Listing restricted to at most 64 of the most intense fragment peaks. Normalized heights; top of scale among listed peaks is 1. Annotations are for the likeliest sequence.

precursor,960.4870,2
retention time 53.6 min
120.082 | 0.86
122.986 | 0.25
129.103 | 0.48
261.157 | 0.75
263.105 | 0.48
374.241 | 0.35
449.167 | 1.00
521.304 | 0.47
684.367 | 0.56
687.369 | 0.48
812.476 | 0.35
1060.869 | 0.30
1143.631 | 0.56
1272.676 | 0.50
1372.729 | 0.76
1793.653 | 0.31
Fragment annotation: y2 = 261.157 | y3 = 374.241 | y4 = 521.304 | y5 = 684.367 | y6 = 812.476 | y9 = 1143.631 | y11 = 1372.729 | b4 = 449.167 | y1-H2O = 129.103 | internal DF = 263.105 | imm. F = 120.082
Hits:
1. ADFDVTQSMIKYFINK 99%
Modifications: none
Elemental formula: C88H134N20O26S
Calculated monoisotopic mass: 1918.9499 Da
Precursor error: +5.0 ppm
Explained intensity: 78%
Bonds covered: 8 of 15
Peptide ends: one end was not made by the enzyme
Residues the ladder does not order: A1-D4, T6-Q7, S8-I10, N15-K16

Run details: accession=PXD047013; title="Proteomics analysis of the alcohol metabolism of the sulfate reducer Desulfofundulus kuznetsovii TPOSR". In terms of species, the sample is from Desulfofundulus sp. TPOSR. Experimental condition: strain: TPOSR (DSM 110707); genome: GCF_011393055.1; material: cells; treatment: lactate (20 mM) as electron donor; time: mid-exponential phase. Enzyme: trypsin. Fragmentation by HCD; spectra measured on Orbitrap Exploris 480.